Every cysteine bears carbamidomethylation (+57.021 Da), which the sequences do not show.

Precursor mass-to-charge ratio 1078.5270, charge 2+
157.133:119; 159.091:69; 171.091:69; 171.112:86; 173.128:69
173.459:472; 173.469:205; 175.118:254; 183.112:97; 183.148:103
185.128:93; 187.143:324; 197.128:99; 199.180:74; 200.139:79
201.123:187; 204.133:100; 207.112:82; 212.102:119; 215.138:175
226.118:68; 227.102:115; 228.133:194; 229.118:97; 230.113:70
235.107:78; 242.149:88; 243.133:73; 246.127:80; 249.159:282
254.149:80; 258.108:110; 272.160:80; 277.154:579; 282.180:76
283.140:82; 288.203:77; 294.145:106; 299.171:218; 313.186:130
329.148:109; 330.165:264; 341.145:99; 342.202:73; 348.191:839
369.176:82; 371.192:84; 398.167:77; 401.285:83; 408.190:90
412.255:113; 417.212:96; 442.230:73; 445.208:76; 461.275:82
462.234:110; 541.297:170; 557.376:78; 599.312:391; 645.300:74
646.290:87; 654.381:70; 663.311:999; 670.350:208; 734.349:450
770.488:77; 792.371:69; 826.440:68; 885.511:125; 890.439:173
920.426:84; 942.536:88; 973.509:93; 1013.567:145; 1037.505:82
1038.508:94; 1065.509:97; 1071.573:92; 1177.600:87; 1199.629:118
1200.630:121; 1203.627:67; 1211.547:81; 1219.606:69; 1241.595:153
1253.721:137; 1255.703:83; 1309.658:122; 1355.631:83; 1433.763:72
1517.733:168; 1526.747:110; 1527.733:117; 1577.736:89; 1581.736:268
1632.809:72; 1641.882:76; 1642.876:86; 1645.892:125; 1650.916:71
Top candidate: LYAINPENGFFGVAPGTNM[Oxidation]K
How sure: 99%
Other contenders: none
Modified residues: oxidation on M19
Calculated mass: 2155.0408 Da
Precursor error: -0.6 ppm
Cleavages seen: 12 of 19
Assigned peaks: {"y(6)": 663.311, "b(3)": 348.191, "b(2)": 277.154, "y(7)": 734.349, "y(6)-64": 599.312, "a(2)": 249.159, "y(15)": 1581.736, "int. AIN": 299.171, "y(7)-64": 670.350, "int. GVA": 228.133, "y(9)": 890.439, "y(15)-64": 1517.733, "y(12)": 1241.595, "int. YAIN": 462.234, "y(2)": 294.145, "int. NPE": 341.145, "y(10) iso1": 1038.508, "y(10)-64": 973.509, "y(3)": 408.190, "y(6)-17": 646.290, "y(12)-64": 1177.600, "y(13)": 1355.631, "b(4)": 461.275, "y(10)": 1037.505, "int. PENG": 398.167, "y(6)-18": 645.300, "y(9)-64": 826.440, "int. APG": 226.118}

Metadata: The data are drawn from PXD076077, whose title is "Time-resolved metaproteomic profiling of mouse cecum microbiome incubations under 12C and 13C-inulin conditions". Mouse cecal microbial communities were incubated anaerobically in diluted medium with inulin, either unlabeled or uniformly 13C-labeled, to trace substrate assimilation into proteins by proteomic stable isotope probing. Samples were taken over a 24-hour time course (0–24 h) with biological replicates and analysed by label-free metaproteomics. The peptides come from proteins digested with trypsin. Fragmentation by HCD; spectra measured on Orbitrap Fusion.